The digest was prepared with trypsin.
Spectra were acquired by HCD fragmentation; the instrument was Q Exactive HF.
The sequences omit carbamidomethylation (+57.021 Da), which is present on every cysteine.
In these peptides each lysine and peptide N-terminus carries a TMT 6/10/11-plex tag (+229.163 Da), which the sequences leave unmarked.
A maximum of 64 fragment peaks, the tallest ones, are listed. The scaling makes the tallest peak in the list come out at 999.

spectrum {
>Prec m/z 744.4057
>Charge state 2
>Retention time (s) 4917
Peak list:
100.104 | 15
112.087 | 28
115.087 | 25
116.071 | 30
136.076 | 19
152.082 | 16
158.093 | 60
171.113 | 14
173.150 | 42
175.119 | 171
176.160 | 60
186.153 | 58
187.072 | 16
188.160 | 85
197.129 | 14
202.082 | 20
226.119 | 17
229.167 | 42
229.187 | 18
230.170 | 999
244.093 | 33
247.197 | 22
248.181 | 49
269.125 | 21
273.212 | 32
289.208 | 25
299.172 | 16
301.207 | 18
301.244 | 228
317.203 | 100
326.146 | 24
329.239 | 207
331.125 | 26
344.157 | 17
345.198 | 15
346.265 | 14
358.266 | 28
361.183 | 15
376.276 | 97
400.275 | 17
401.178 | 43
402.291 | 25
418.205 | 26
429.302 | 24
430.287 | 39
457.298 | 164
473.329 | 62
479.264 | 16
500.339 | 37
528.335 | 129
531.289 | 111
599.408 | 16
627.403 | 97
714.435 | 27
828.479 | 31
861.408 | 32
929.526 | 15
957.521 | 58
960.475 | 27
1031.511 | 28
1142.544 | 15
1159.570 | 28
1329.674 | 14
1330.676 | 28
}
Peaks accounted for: 175.119 y1 +R | 361.183 y3 +GE | 418.205 y4 +G | 531.289 y5 +L | 861.408 y8 +SNE | 960.475 y9 +V | 1031.511 y10 +A | 1159.570 y11 +Q | 329.239 b1 +V | 457.298 b2 +Q | 528.335 b3 +A | 627.403 b4 +V | 714.435 b5 +S | 828.479 b6 +N | 957.521 b7 +E | 158.093 y1-NH3 | 344.157 y3-NH3 | 401.178 y4-NH3 | 1142.544 y11-NH3 | 301.244 a1 | 429.302 a2 | 500.339 a3 | 599.408 a4 | 929.526 a7 | 171.113 int AV | 187.072 int GE | 202.082 int SN | 244.093 int NE | 299.172 int QAV | 331.125 int SNE | 112.087 immonium R-NH3 | 230.170 intact tag
Shortlist:
* VQAVSNELGGER	0.99
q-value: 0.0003
Neutral mass: 1486.797 Da